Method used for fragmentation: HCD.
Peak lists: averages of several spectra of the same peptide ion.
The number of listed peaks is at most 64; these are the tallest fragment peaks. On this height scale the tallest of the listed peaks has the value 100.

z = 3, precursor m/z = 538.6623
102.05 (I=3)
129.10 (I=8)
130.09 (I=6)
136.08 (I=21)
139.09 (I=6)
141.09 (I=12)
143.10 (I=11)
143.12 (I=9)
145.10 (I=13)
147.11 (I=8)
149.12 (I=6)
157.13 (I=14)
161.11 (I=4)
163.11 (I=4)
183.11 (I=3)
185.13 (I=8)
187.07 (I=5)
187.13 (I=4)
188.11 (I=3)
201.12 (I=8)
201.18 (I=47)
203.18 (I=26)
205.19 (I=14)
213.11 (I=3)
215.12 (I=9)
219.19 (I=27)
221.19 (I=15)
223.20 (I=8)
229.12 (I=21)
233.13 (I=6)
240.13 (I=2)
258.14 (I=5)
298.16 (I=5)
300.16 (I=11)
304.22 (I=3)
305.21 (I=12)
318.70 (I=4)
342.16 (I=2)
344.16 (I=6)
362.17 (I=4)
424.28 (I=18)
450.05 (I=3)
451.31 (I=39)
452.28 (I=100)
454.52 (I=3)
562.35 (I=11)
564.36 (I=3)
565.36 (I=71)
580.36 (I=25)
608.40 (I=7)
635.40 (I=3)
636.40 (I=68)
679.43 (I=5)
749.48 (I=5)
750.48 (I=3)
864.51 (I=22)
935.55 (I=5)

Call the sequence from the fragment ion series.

The precursor sits at m/z 538.6623 with charge 3+, so the neutral mass is 1612.965 Da.

y ions: C-terminus first, starting mass water plus a proton (19.018):
y1 451.31: +432.29 = K(+304.21)
y2 580.36: +129.05 = E
y3 679.43: +99.07 = V
Last y ion to MH+: 934.54 = residues left unassigned

Beginning at a proton (1.007), read the b ions from the N-terminus:
b1 452.28: +451.27 = F with the terminal +304.21
b2 565.36: +113.08 = L/I
b3 636.40: +71.04 = A
b4 749.48: +113.08 = L/I
b5 864.51: +115.03 = D
b6 935.55: +71.04 = A
From: last b ion; to: whole peptide (MH+ - H2O); difference: 660.41 = residues left unassigned

Answer: the peptide is (itraq8)-FLAIDAVEK(itraq8), with calculated mass 1612.965 Da. Note that the steps do not separate L from I.

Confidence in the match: 0.99
Fragment assignments: 451.31 -> y1 | 580.36 -> y2 | 679.43 -> y3 | 452.28 -> b1 | 565.36 -> b2 | 636.40 -> b3 | 749.48 -> b4 | 864.51 -> b5 | 935.55 -> b6 | 562.35 -> y2-H2O | 424.28 -> a1 | 608.40 -> a3 | 157.13 -> int. LA-CO | 185.13 -> int. LA | 187.07 -> int. DA | 201.12 -> int. ID-CO | 229.12 -> int. ID | 300.16 -> int. AID | 102.05 -> imm. E | 305.21 -> whole tag | 750.48 -> b4 isotope